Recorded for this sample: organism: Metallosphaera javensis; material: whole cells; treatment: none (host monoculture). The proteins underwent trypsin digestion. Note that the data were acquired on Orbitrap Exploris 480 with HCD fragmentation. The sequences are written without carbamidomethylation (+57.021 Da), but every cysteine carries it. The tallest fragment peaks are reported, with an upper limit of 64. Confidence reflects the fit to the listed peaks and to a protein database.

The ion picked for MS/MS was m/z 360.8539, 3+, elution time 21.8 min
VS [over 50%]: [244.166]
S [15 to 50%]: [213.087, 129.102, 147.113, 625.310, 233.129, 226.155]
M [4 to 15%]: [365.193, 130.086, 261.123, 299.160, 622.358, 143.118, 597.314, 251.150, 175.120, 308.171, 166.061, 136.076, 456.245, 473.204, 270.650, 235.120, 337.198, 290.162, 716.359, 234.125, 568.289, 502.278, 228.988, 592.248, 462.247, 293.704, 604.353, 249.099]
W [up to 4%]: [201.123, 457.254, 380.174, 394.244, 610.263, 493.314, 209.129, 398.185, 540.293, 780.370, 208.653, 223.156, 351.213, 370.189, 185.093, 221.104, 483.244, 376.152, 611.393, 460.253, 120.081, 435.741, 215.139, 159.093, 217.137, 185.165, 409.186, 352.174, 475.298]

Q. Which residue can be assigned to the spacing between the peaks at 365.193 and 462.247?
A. The gap comes to 97.054. The residue that fits is proline (P), residue mass 97.053.

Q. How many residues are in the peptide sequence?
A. Residue count: 10.

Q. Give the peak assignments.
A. y1 147.11, y2 244.17, y4 456.25, y6 716.36, b4 365.19, b5 462.25, b6 625.31, y1-H2O 129.10, y1-NH3 130.09, y2-H2O 226.16, a4 337.20, a6 597.31, int(GIH) 308.17, int(YPD) 376.15, int(HPY) 398.19, int(PYPD) 473.20, imm Y 136.08

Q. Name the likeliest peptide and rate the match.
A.
  GGIHPYPDPK - 0.99

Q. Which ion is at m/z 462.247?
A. The annotation at m/z 462.247 is b5, which stands for the first 5 residues (GGIHP), charge 1+.

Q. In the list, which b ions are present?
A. b4, b5 and b6.